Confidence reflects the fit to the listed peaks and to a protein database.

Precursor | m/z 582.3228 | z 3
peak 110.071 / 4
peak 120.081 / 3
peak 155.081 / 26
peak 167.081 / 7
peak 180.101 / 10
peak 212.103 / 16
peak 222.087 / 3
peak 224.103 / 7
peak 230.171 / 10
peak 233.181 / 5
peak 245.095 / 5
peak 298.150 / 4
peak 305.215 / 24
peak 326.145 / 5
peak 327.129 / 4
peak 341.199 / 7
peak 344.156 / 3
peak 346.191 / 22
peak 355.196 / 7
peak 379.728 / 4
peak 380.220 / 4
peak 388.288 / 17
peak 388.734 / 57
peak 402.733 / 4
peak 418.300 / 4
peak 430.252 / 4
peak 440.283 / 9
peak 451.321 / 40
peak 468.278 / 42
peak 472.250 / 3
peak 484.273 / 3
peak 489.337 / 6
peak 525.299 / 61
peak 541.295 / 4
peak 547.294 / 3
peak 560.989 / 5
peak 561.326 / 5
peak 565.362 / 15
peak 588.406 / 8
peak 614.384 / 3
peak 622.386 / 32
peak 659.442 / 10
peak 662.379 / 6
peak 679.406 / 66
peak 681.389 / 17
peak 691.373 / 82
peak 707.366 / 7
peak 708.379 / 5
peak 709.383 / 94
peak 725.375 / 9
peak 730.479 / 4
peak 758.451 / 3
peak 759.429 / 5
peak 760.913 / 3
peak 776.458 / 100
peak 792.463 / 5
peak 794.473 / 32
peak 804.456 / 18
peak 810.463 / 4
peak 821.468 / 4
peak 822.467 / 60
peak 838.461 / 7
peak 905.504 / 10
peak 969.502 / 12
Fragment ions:
451.321  y1
565.362  y2
622.386  y3
679.406  y4
776.458  y5
388.734  y5 2+
468.278  b1
525.299  b2
709.383  b4
822.467  b5
969.502  b6
662.379  y4-NH3
759.429  y5-NH3
380.220  y5-NH3 2+
691.373  b4-H2O
804.456  b5-H2O
905.504  b6-CH4SO
440.283  a1
681.389  a4
794.473  a5
560.989  precursor-CH4SO 3+
155.081  internal-GP
212.103  internal-PGG
245.095  internal-M[Oxidation]P
326.145  internal-PGGN
355.196  internal-GPSL
305.215  intact tag
561.326  precursor-CH4SO 3+ 13C
Best candidate: [TMTpro]-YGPSLM[Oxidation]PGGNK[TMTpro]
Match probability: 0.99
Modified residues: a TMTpro tag on the N-terminus, oxidation on M6 and a TMTpro tag on K11; Molecular formula: C65[13C]14H127N15[15N]4O22S; Theoretical neutral mass: 1743.9475 Da; Matched intensity: 80%; Backbone bonds with an ion: 9 of 10; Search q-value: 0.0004; Protein's organism: Homo sapiens; Neutral mass: 1743.947 Da; Residues the ladder does not order: P3-S4

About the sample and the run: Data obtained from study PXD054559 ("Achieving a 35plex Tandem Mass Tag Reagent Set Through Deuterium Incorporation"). Taxonomy: Homo sapiens. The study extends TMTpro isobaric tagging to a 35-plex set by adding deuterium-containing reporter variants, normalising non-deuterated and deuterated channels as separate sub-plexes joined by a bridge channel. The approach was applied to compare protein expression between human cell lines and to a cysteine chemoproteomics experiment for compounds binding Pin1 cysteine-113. Sample conditions: material: cells. The enzyme used for digestion was trypsin. Fragmented using HCD.